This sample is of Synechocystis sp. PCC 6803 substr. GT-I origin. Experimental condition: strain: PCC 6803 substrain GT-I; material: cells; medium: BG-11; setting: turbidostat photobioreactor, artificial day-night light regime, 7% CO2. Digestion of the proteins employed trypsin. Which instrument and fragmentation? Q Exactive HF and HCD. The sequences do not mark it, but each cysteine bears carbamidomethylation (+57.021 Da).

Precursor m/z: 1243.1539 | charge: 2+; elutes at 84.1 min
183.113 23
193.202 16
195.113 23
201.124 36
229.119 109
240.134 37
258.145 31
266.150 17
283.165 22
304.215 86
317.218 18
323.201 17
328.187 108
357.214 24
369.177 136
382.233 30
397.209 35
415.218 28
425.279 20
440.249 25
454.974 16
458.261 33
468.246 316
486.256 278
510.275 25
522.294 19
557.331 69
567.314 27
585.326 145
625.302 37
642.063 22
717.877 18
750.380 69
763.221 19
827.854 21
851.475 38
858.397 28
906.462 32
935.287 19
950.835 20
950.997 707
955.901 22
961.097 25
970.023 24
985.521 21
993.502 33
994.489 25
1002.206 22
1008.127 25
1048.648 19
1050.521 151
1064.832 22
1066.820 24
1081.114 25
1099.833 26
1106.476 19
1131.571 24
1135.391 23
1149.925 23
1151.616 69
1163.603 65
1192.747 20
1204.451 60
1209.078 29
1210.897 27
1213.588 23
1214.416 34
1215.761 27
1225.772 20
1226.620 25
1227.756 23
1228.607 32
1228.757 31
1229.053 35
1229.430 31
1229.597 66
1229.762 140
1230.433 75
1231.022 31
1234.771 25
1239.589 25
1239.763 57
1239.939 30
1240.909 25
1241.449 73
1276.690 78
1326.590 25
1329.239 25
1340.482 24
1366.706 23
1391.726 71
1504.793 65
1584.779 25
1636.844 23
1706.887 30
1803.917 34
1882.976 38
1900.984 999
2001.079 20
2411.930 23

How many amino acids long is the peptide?
Residue count: 26.

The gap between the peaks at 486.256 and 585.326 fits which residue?
A gap of 99.070 fits valine (V), residue mass 99.068.

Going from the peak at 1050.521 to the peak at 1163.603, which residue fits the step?
Between the peaks lies a gap of 113.082, matching leucine or isoleucine (L/I), for which the residue mass is 113.084.

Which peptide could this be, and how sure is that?
  N[Deamidated]LVSAVPPAMLDLLGSGVGFGGDAVK	near certain

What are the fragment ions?
317.218,y3+
750.380,y8+
906.462,y10+
993.502,y11+
1050.521,y12+
1163.603,y13+
1276.690,y14+
1391.726,y15+
1504.793,y16+
1706.887,y18+
1803.917,y19+
1900.984,y20+
950.997,y20++
229.119,b2+
328.187,b3+
415.218,b4+
486.256,b5+
585.326,b6+
1636.844,b17+
1882.976,y20-H2O+
397.209,b4-H2O+
468.246,b5-H2O+
567.314,b6-H2O+
201.124,a2+
458.261,a5+
557.331,a6+
195.113,int. PP
240.134,int. VSA-H2O
258.145,int. VSA
266.150,int. PPA
357.214,int. VSAV
510.275,int. PPAML
625.302,int. PPAMLD

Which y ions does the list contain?
y3, y8, y10, y11, y12, y13, y14, y15, y16, y18, y19 and y20.

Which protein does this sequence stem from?
Glutathione S-transferase (gst1, P74665), residues 134 to 159.

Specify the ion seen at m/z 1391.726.
The annotation at m/z 1391.726 is y15+, which stands for the last 15 residues (DLLGSGVGFGGDAVK), charge 1+.